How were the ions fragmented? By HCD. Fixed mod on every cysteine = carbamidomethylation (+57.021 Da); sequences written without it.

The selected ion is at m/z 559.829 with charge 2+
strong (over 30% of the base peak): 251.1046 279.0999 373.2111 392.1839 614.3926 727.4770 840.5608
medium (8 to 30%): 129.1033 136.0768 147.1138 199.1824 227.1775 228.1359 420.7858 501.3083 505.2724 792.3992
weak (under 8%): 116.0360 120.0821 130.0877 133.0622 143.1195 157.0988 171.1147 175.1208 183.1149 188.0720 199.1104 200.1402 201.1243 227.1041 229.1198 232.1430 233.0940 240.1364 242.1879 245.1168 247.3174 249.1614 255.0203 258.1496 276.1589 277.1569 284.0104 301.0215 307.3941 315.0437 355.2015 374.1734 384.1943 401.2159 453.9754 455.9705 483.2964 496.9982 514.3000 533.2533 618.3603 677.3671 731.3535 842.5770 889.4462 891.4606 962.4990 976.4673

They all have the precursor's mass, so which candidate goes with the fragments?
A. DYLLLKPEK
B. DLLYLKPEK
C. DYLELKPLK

Best fit: A

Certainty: secure
Peak annotations:
129.1033  y1-18
130.0877  y1-17
136.0768  imm Y
147.1138  y1
199.1104  int PE-28
199.1824  int LL-28
227.1041  int PE
227.1775  int LL
242.1879  int LK
249.1614  int YL-28
251.1046  a2
258.1496  y2-18
276.1589  y2
277.1569  int YL
279.0999  b2
355.2015  y3-18
373.2111  y3
374.1734  b3-18
392.1839  b3
420.7858  y7^2
483.2964  y4-18
501.3083  y4
505.2724  b4
614.3926  y5
618.3603  b5
727.4770  y6
840.5608  y7